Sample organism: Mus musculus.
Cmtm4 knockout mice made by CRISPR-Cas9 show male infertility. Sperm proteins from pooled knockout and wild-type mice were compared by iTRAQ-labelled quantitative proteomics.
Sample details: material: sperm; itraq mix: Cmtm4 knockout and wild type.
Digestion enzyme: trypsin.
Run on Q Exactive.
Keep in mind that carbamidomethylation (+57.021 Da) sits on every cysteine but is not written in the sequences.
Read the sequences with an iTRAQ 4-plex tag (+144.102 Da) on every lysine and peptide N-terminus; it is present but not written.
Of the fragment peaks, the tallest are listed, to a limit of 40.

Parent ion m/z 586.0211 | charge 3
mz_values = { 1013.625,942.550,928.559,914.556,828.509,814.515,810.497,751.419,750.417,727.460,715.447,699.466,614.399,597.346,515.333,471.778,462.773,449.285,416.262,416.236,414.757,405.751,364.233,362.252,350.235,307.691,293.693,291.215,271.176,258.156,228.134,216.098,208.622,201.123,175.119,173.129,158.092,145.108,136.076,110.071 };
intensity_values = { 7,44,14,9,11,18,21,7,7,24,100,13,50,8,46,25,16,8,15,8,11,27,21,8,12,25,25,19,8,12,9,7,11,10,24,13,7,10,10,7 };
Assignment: RDVVLTNVTVVQLR, 99%
Modifications: only the fixed ones; Chemical formula: C74[13C]3H138N23[15N]O22; Matched intensity: 85%; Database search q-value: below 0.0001; Species: Mus musculus; Order not shown by the fragments: R1-D2, Q12-L13
Peak annotations: 145.108 -> whole tag, 158.092 -> y1-NH3, 173.129 -> internal VT-CO, 175.119 -> y1, 201.123 -> internal VT, 208.622 -> b2^2, 216.098 -> internal TN, 228.134 -> internal VQ, 258.156 -> b3^2, 271.176 -> y2-NH3, 307.691 -> b4^2, 364.233 -> b5^2, 405.751 -> b6-H2O^2, 414.757 -> b6^2, 416.236 -> b2, 416.262 -> y3, 462.773 -> b7-H2O^2, 471.778 -> b7^2, 515.333 -> y4, 597.346 -> b4-NH3, 614.399 -> y5, 699.466 -> a5, 715.447 -> y6, 727.460 -> b5, 810.497 -> b6-H2O, 814.515 -> y7, 828.509 -> b6, 914.556 -> a7, 928.559 -> y8, 942.550 -> b7